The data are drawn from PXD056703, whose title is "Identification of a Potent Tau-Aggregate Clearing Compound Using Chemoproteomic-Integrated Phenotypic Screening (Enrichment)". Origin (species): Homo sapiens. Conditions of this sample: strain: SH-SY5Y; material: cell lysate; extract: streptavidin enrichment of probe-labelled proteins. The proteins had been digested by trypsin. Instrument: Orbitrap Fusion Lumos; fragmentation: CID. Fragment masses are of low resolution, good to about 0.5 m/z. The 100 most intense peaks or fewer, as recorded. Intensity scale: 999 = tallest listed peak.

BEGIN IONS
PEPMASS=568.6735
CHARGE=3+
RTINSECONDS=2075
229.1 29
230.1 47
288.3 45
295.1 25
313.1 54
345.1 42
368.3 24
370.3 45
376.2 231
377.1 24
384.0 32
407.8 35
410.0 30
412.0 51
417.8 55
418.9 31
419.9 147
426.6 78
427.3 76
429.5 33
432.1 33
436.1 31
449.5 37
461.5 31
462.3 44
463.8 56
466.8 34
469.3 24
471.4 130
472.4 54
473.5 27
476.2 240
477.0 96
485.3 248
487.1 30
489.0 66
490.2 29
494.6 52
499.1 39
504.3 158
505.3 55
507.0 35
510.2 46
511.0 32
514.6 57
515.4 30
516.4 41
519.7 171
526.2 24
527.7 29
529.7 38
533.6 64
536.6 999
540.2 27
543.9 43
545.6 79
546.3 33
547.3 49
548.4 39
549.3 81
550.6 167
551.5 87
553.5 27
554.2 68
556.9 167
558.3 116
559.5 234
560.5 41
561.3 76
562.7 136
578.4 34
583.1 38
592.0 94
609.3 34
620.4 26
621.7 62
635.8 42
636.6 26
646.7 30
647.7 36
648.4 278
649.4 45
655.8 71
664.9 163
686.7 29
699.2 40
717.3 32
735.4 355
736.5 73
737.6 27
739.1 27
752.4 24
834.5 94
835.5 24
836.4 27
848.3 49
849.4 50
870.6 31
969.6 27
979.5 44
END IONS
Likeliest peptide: LSK(+229.16)PSQVSSGQK(+229.16)
Conf.: 99%
Modified residues: a TMT 6/10/11-plex tag on K3 and a TMT 6/10/11-plex tag on K12
Formula: C68[13C]8H132N18[15N]2O23
Calculated mass: 1702.9983 Da
Precursor mass error: +0.2 ppm
Cleavages seen: 7 of 11
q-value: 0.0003
From protein: Ribosome biogenesis protein BMS1 homolog (BMS1, Q14692)
Position in protein: 617-628
Protein's organism: Homo sapiens
Precursor neutral mass: 1702.999 Da
Stretches of unproven order: L1-K3, P4-Q6
Matched peaks: 376.2 = y(1) | 377.1 = y(1)+i | 476.2 = b(7)-H2O^2 | 485.3 = b(7)^2 | 504.3 = y(2) | 505.3 = y(2)+i | 519.7 = b(8)-H2O^2 | 558.3 = b(3) | 561.3 = y(3) | 562.7 = precursor-H2O^3 | 592.0 = b(10)-H2O^2 | 648.4 = y(4) | 649.4 = y(4)+i | 664.9 = b(11)^2 | 735.4 = y(5) | 736.5 = y(5)+i | 834.5 = y(6) | 835.5 = y(6)+i | 969.6 = b(7)